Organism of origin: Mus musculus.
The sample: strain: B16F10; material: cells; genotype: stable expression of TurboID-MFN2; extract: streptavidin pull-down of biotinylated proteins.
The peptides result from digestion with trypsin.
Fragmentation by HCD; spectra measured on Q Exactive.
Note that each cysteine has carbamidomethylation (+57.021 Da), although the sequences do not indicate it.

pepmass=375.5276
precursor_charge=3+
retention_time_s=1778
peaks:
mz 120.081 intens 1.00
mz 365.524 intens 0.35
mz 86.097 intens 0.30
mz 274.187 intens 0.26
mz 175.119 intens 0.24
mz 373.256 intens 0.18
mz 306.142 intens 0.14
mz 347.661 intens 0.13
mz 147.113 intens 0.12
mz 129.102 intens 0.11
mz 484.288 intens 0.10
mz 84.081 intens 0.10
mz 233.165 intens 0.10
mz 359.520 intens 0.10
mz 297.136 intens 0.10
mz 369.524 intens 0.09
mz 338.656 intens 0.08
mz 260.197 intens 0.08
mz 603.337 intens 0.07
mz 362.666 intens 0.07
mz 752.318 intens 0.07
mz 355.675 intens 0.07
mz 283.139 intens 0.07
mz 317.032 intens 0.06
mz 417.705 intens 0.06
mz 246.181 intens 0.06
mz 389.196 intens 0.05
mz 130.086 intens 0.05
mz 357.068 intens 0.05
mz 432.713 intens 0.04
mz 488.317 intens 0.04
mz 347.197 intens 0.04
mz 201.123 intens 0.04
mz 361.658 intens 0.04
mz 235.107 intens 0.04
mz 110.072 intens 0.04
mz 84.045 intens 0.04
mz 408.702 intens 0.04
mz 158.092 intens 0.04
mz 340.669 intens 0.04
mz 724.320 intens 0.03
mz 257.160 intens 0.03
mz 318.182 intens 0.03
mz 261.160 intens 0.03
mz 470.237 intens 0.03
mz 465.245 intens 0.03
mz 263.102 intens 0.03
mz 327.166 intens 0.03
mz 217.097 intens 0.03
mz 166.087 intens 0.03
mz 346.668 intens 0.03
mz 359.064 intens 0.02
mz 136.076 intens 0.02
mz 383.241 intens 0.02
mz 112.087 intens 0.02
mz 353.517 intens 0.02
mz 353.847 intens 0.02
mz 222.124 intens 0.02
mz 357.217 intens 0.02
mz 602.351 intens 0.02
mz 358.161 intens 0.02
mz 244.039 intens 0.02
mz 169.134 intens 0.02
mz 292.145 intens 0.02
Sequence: FIGPSPEVVR plus an aluminium ion in place of three protons (+23.958 Da), site not determined 90%
Explained peaks:
L/I immonium: 86.097
R-NH3 immonium: 112.087
F immonium: 120.081
y1-NH3: 158.092
y1: 175.119
a2: 233.165
y2-NH3: 257.160
b2: 261.160
y2: 274.187
b3: 318.182
y6-H2O(2+): 346.668
y6(2+): 355.675
parent-H2O(3+): 369.524
y3: 373.256
y8(2+): 432.713
a7: 724.320
b7: 752.318